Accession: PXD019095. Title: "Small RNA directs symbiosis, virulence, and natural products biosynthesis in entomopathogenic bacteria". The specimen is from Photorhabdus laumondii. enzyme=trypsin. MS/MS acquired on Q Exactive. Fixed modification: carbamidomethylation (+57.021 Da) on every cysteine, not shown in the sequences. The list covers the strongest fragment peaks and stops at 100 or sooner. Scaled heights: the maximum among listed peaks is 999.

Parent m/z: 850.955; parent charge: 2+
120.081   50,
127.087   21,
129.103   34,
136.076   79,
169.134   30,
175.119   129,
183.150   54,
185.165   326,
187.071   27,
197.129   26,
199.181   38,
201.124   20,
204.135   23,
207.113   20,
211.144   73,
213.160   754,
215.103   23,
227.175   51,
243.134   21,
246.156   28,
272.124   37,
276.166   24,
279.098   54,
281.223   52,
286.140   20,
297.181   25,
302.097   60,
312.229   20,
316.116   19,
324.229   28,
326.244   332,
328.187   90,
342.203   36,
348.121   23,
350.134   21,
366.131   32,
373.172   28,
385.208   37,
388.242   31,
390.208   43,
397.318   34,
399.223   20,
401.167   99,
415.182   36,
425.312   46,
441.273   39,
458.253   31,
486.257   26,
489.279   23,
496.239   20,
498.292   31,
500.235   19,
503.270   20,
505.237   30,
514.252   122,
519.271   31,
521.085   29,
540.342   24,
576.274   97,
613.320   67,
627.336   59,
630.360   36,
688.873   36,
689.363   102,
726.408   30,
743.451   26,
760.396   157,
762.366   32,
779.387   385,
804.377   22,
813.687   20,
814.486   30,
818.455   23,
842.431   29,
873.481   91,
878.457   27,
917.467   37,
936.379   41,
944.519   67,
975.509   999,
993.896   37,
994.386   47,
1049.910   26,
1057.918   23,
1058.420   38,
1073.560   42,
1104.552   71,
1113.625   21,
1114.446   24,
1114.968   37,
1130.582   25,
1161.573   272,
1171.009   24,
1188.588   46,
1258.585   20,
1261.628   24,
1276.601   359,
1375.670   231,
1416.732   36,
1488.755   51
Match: VLIVDGEPVPYCLAR (prob. 0.99)
Modified residues: only the fixed ones; Formula: C77H125N19O22S; Explained intensity: 65%; Bonds covered: 11 of 14; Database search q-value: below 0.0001; Source protein: Glutathione synthetase (gshB, Q7M7H8); Location: 211-225
Peak annotations:
m/z 136.076: Imm-Y
m/z 169.134: internal PV-CO
m/z 175.119: y1
m/z 185.165: a2
m/z 187.071: internal GE
m/z 197.129: internal PV
m/z 199.181: internal LI-CO
m/z 213.160: b2
m/z 215.103: internal VD
m/z 227.175: internal LI
m/z 246.156: y2
m/z 272.124: internal VDG
m/z 302.097: internal DGE
m/z 326.244: b3
m/z 328.187: internal IVD
m/z 385.208: internal IVDG
m/z 397.318: a4
m/z 401.167: internal VDGE
m/z 425.312: b4
m/z 441.273: internal LIVD
m/z 519.271: y4
m/z 540.342: b5
m/z 726.408: b7
m/z 762.366: y6-NH3
m/z 779.387: y6
m/z 878.457: y7
m/z 975.509: y8
m/z 1104.552: y9
m/z 1161.573: y10
m/z 1258.585: y11-H2O
m/z 1276.601: y11
m/z 1375.670: y12
m/z 1488.755: y13
Another precursor seems to contribute: VWDSTDALALTTVPGR (2+, m/z 851.44): y6 630.360, y7 743.451, y8 814.486, y11 1113.625, y14 1416.732